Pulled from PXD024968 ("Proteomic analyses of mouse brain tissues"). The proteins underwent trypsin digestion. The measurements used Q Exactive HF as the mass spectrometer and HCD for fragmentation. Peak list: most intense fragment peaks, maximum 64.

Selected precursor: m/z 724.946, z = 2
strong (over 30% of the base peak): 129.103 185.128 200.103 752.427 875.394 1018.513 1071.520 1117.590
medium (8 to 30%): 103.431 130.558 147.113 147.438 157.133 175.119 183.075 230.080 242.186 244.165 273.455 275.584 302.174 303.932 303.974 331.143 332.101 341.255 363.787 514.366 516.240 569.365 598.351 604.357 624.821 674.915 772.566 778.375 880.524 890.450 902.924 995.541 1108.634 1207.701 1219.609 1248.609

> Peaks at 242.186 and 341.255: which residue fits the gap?
The gap is 99.069, which matches valine (V), residue mass 99.068.

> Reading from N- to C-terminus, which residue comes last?
Lysine, written K.

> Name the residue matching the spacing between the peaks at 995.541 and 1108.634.
gap=113.093; residue=leucine or isoleucine (L/I); residue mass=113.084

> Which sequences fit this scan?
LKVLDKPGPPASVK
Probability correct: 99%
Other candidates: none found

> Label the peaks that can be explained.
| m/z | ion |
|---|---|
| 129.10 | y1-H2O |
| 147.11 | y1 |
| 242.19 | b2 |
| 341.26 | b3 |
| 569.37 | b5 |
| 598.35 | y6 |
| 604.36 | y12^2 |
| 752.43 | y8 |
| 880.52 | y9 |
| 995.54 | y10 |
| 1108.63 | y11 |
| 1207.70 | y12 |

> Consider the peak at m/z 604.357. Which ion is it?
m/z 604.357 is y12^2: the last 12 residues (VLDKPGPPASVK), charge 2+.

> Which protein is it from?
Titin (Ttn, A2ASS6), residues 21172 to 21185.

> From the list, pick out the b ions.
b2, b3 and b5.

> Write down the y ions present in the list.
y1, y6, y8, y9, y10, y11 and y12.